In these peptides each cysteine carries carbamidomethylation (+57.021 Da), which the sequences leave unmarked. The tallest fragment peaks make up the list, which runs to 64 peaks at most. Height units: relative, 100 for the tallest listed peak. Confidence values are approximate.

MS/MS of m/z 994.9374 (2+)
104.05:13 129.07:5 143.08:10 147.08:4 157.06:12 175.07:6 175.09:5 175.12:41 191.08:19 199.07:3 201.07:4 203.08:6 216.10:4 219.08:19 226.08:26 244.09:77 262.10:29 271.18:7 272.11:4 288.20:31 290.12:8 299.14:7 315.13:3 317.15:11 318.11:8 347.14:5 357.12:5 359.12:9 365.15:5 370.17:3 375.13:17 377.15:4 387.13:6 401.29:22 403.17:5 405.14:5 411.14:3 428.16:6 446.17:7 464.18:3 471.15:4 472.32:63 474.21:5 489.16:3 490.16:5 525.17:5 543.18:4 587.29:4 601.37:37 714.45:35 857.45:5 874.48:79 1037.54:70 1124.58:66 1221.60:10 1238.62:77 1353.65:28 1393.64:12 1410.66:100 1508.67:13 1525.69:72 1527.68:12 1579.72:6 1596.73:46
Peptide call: SSSMADGDNSYCLEAIIR
Certainty: secure
Modifications: only the fixed ones | Calculated monoisotopic mass: 1987.8615 Da | Mass error: -0.7 ppm | Explained intensity: 88% | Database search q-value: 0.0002 | Observed mass: 1987.860 Da
Matched peaks: 175.12 -> y1, 288.20 -> y2, 401.29 -> y3, 472.32 -> y4, 601.37 -> y5, 714.45 -> y6, 874.48 -> y7, 1037.54 -> y8, 1124.58 -> y9, 1238.62 -> y10, 1353.65 -> y11, 1410.66 -> y12, 1525.69 -> y13, 1596.73 -> y14, 175.07 -> b2, 262.10 -> b3, 464.18 -> b5, 271.18 -> y2-NH3, 857.45 -> y7-NH3, 1221.60 -> y10-NH3, 1393.64 -> y12-NH3, 1508.67 -> y13-NH3, 157.06 -> b2-H2O, 244.09 -> b3-H2O, 375.13 -> b4-H2O, 446.17 -> b5-H2O, 147.08 -> a2, 175.09 -> int(MA-CO), 191.08 -> int(SM-CO), 201.07 -> int(SM-H2O), 203.08 -> int(MA), 219.08 -> int(SM), 272.11 -> int(SMA-H2O), 290.12 -> int(SMA), 318.11 -> int(MAD), 347.14 -> int(NSY-H2O), 359.12 -> int(ADGD), 365.15 -> int(NSY), 377.15 -> int(SSMA), 405.14 -> int(SMAD), 104.05 -> immonium M

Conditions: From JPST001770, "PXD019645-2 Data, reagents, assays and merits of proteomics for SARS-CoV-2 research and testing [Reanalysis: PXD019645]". Peptides were produced with trypsin as the protease. Measured on Orbitrap Fusion Lumos.